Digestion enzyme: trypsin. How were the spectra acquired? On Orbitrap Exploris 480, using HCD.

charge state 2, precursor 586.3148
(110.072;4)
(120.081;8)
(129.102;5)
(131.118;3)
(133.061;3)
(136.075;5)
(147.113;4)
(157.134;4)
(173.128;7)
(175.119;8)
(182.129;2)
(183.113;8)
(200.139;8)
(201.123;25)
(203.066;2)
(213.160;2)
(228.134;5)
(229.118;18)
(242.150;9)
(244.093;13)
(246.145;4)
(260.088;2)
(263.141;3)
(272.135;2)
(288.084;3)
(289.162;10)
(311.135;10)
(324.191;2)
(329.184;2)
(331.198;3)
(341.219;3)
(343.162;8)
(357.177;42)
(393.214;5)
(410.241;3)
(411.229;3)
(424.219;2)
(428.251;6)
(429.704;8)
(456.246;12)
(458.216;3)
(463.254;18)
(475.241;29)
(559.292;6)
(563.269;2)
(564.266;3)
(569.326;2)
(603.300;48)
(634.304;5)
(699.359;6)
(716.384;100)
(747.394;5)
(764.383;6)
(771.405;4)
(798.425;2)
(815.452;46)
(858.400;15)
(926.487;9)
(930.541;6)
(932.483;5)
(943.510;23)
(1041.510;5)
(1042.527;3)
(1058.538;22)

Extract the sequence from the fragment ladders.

Charge 2+ and m/z 586.3148 put the neutral mass of the precursor at 1170.615 Da.

y-ion ladder, read starting at the C-terminus, from H2O plus a proton (19.018):
y1 175.119: +156.101 = R
y2 289.162: +114.043 = N
y3 475.241: +186.079 = W
y4 603.300: +128.059 = Q
y5 716.384: +113.084 = L/I
y6 815.452: +99.068 = V
y7 943.510: +128.058 = Q
y8 1058.538: +115.028 = D
Subtracting the last y ion from MH+: 113.08 = L/I

b series from the N-terminal end, starting value H+ (1.007):
b2 229.118: +228.111 = maybe D + L/I, or E + V, or M + P; order not shown
b3 357.177: +128.059 = Q
b4 456.246: +99.069 = V
b5 569.326: +113.080 = L/I

Sequence matched: LDQVLQWNR (theoretical mass 1170.615 Da). The steps do not tell L from I, so the letters chosen there are not shown by the ladders.

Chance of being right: 99%
Peaks accounted for:
175.12: y1+
200.14: internal QV-CO
201.12: a2+
213.16: internal VL
228.13: internal QV
229.12: b2+
242.15: internal LQ
244.09: internal DQ
272.14: y2-NH3+
289.16: y2+
329.18: a3+
341.22: internal QVL
343.16: internal DQV
357.18: b3+
428.25: a4+
456.25: b4+
458.22: y3-NH3+
475.24: y3+
569.33: b5+
603.30: y4+
699.36: y5-NH3+
716.38: y5+
798.43: y6-NH3+
815.45: y6+
926.49: y7-NH3+
943.51: y7+
1041.51: y8-NH3+
1058.54: y8+